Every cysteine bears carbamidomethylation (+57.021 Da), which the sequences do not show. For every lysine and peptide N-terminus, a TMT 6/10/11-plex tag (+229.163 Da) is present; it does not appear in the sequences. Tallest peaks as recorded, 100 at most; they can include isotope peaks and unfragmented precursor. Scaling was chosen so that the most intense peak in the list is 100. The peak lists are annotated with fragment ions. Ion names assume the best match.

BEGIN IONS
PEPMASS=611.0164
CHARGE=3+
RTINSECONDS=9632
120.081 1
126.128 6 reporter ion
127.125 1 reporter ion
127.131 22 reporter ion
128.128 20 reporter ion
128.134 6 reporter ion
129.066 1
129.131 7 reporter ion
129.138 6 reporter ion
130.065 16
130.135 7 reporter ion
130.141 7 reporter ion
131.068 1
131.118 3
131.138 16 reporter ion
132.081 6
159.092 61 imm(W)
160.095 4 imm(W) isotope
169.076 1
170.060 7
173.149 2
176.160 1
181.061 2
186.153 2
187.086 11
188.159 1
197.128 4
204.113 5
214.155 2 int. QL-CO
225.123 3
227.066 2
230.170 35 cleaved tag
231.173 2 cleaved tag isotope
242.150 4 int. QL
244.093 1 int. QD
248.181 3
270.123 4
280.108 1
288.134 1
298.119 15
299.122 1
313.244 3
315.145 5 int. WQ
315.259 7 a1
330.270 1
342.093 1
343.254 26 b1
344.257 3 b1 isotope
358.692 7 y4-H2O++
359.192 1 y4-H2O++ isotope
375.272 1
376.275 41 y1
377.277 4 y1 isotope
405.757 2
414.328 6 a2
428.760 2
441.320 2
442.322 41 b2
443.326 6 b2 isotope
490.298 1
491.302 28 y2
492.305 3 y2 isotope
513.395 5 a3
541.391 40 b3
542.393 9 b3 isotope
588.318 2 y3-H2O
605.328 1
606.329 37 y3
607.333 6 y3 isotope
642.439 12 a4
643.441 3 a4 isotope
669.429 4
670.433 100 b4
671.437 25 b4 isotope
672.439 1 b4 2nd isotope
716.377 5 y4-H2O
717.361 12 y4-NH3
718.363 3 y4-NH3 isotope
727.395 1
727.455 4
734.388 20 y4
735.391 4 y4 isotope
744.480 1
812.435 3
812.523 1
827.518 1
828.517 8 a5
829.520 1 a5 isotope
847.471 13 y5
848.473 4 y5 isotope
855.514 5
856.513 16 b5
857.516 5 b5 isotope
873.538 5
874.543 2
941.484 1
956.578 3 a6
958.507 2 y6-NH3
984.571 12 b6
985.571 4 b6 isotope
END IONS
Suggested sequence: LVVEWQLQDDK (confidence 99%)
Modifications: only the fixed ones
Elemental formula: C78[13C]8H137N17[15N]2O24
Calculated monoisotopic mass: 1830.0293 Da
Error: -1.0 ppm
Measured neutral mass: 1830.027 Da

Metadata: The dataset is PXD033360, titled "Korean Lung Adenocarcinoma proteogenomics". The origin of the sample is Homo sapiens. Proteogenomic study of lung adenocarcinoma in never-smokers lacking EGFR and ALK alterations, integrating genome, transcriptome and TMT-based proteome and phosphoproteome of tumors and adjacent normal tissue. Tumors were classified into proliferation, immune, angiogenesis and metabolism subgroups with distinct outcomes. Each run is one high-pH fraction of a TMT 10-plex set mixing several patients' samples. Conditions of this sample: material: lung tissue; clinical group: never-smoker lung adenocarcinoma without EGFR or ALK alteration; extract: tryptic peptides, high-pH reversed-phase fraction, global proteome; fraction: 2. Proteolysis: trypsin. MS instrument: Q Exactive | fragmentation: HCD.